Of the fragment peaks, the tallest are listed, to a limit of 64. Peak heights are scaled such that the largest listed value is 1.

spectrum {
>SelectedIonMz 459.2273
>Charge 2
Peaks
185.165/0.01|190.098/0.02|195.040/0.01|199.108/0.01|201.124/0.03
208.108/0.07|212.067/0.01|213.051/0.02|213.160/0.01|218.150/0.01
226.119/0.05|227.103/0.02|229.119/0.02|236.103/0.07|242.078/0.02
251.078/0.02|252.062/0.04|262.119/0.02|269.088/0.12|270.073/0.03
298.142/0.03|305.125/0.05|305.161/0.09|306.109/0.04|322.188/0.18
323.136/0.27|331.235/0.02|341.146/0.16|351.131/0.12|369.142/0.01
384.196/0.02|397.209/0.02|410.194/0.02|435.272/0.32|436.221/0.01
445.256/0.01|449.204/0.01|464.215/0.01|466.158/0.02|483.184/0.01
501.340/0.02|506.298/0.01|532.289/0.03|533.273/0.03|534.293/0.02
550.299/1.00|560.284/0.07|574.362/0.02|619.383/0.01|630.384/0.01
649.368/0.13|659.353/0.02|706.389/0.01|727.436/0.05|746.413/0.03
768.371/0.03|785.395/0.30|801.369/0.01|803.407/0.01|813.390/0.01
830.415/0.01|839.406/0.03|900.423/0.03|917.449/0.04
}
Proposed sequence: D(-h2o)NGVDIFR
Chance of being right: 0.90
Modified residues: dehydration on D1 | Chemical formula: C40H60N12O13 | Monoisotopic mass: 916.4403 Da | Mass error: -0.3 ppm | Matched intensity: 57% | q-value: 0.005
Interpreted peaks:
195.040 → b2-NH3
201.124 → int DI-CO
212.067 → b2
229.119 → int DI
251.078 → b3-H2O
252.062 → b3-NH3
269.088 → b3
305.161 → y2-NH3
322.188 → y2
351.131 → b4-NH3
435.272 → y3
466.158 → b5-NH3
483.184 → b5
532.289 → y4-H2O
533.273 → y4-NH3
550.299 → y4
649.368 → y5
706.389 → y6
803.407 → y7-NH3
917.449 → p

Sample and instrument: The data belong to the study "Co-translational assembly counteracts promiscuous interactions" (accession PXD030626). Sample organism: Saccharomyces cerevisiae. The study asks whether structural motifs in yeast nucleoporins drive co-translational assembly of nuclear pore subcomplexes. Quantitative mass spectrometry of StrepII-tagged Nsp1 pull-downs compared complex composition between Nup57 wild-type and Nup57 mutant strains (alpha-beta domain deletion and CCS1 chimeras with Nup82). Conditions of this sample: material: affinity pull-down eluate. Proteolytic enzyme: trypsin. These spectra were measured on Orbitrap Fusion Lumos. The software merged each recognised isotope cluster into one peak at charge 1.